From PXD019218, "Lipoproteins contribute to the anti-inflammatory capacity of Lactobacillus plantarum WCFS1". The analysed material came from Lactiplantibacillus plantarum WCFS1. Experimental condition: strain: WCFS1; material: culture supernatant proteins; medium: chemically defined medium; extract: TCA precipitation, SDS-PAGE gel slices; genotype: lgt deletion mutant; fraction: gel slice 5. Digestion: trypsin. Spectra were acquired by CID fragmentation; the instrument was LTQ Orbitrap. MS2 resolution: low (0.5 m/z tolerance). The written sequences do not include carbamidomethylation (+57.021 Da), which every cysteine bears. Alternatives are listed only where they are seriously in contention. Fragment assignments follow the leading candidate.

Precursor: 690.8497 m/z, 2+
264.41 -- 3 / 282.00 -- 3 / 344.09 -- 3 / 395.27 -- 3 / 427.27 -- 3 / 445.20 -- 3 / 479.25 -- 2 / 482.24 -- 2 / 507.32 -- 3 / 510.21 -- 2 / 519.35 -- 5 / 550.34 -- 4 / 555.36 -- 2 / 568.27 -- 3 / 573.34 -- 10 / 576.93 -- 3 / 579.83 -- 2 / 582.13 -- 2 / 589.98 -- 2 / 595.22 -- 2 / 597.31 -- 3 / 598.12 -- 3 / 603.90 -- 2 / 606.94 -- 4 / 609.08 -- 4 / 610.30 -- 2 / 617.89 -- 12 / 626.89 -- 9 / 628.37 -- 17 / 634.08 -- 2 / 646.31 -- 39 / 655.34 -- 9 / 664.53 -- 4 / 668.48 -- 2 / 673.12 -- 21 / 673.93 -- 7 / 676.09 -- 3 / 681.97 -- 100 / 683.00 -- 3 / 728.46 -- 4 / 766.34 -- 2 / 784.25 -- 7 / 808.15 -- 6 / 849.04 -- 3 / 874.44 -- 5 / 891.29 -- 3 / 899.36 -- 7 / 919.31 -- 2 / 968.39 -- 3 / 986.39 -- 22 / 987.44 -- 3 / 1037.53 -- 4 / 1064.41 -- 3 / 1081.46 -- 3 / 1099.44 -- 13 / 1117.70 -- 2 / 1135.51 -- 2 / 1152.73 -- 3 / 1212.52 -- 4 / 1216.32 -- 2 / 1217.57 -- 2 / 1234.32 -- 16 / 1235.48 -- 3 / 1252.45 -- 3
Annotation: y4 (445.20), y5 (573.34), y7 (874.44), y8 (1037.53), y8 2+ (519.35), b3 (344.09), b6 (808.15), b8 (1064.41), b10 (1234.32), b10 2+ (617.89), y4-H2O (427.27), y5-H2O (555.36), b5-NH3 (676.09), b7-NH3 (919.31), b10-NH3 (1217.57), p-H2O 2+ (681.97), b10 M+1 (1235.48)
Peptide call: NNDYWDKKAVK 0.99
Modified residues: none
Monoisotopic mass: 1379.6834 Da
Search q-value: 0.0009
Protein: Oligopeptide ABC transporter, substrate binding protein (oppA, F9UN51)
Observed mass: 1379.685 Da